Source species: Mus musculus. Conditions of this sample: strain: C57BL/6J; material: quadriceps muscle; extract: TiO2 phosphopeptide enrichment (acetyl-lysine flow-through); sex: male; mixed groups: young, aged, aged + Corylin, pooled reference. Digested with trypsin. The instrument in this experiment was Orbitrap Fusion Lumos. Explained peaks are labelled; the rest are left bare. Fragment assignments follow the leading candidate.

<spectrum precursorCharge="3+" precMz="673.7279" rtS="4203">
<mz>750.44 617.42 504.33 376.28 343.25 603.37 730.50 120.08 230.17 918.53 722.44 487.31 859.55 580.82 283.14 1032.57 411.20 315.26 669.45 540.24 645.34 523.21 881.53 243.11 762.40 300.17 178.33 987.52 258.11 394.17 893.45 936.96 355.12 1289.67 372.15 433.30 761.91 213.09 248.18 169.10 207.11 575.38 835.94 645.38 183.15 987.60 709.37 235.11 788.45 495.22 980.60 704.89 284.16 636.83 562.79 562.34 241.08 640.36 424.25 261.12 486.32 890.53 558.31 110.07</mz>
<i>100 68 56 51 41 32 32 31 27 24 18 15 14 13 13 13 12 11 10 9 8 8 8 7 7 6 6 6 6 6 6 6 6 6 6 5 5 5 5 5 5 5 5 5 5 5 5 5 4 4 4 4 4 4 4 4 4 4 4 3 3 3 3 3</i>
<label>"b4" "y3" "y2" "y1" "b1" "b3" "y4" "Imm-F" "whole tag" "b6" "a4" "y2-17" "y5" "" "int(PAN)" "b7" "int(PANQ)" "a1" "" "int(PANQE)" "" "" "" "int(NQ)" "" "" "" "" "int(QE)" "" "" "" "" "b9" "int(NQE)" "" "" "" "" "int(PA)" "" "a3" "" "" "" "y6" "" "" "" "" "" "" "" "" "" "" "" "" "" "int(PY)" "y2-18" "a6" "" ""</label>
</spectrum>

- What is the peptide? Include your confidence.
  (tmt)-IPYFPANQEILQK(tmt), 99%